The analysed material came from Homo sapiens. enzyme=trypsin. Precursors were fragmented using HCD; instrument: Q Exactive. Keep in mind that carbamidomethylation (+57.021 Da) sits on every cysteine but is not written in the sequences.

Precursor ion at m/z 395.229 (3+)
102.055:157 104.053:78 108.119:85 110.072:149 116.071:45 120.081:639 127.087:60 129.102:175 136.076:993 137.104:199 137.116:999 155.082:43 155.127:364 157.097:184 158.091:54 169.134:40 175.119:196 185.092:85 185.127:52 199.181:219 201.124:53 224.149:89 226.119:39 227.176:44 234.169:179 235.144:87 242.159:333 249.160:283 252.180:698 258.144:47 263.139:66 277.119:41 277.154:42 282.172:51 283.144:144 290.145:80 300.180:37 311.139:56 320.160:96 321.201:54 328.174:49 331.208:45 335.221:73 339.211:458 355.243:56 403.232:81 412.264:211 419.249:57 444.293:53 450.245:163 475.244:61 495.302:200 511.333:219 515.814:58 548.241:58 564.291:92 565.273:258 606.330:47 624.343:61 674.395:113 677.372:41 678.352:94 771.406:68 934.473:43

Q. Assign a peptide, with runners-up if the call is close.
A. IK[Label:13C(6)15N(2)]YFEGVSPK[Label:13C(6)15N(2)] - 99%

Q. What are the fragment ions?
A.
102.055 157 immonium E
104.053 78 ?
108.119 85 ?
110.072 149 ?
116.071 45 ?
120.081 639 immonium F
127.087 60 ?
129.102 175 ?
136.076 993 immonium Y
137.104 199 ?
137.116 999 y1-H2O
155.082 43 ?
155.127 364 y1
157.097 184 ?
158.091 54 ?
169.134 40 ?
175.119 196 ?
185.092 85 ?
185.127 52 ?
199.181 219 ?
201.124 53 ?
224.149 89 ?
226.119 39 ?
227.176 44 ?
234.169 179 y2-H2O
235.144 87 ?
242.159 333 ?
249.160 283 ?
252.180 698 y2
258.144 47 ?
263.139 66 ?
277.119 41 ?
277.154 42 ?
282.172 51 ?
283.144 144 ?
290.145 80 ?
300.180 37 ?
311.139 56 ?
320.160 96 ?
321.201 54 y3-H2O
328.174 49 ?
331.208 45 ?
335.221 73 ?
339.211 458 y3
355.243 56 ?
403.232 81 ?
412.264 211 ?
419.249 57 ?
444.293 53 ?
450.245 163 ?
475.244 61 ?
495.302 200 y5
511.333 219 ?
515.814 58 ?
548.241 58 ?
564.291 92 ?
565.273 258 ?
606.330 47 y6-H2O
624.343 61 y6
674.395 113 ?
677.372 41 ?
678.352 94 ?
771.406 68 y7
934.473 43 y8

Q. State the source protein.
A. DNA-dependent protein kinase catalytic subunit (PRKDC, P78527), residues 680 to 689.

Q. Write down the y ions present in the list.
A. y1, y2, y3, y5, y6, y7 and y8.

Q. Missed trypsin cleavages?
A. No.